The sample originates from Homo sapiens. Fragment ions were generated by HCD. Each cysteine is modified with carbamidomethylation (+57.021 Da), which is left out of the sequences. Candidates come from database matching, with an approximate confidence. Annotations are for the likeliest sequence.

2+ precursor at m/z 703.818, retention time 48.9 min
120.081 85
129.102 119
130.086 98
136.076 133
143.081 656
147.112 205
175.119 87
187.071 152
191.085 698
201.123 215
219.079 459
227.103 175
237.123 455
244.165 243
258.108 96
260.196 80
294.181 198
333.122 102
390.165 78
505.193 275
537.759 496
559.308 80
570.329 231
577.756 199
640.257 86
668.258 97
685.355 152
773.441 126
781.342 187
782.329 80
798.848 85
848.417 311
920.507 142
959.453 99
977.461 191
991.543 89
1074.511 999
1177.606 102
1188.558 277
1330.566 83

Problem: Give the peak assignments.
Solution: F immonium = 120.081; y_1-H2O = 129.102; y_1-NH3 = 130.086; Y immonium = 136.076; y_1 = 147.112; a_2 = 191.085; b_2 = 219.079; PE internal = 227.103; y_2 = 294.181; b_3 = 333.122; PEY internal = 390.165; PEYD internal = 505.193; y_8++ = 537.759; y_4 = 570.329; PEYDY internal = 668.258; y_5 = 685.355; PEYDYL internal = 781.342; y_6 = 848.417; y_7-H2O = 959.453; y_7 = 977.461; y_8 = 1074.511; y_9 = 1188.558

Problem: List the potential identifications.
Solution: SMNPEYDYLFK
Conf.: very strong

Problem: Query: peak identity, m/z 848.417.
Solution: The identity of the m/z 848.417 peak is y_6: the last 6 residues (YDYLFK), charge 1+.

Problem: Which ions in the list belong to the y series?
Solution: y1, y2, y4, y5, y6, y7, y8 and y9.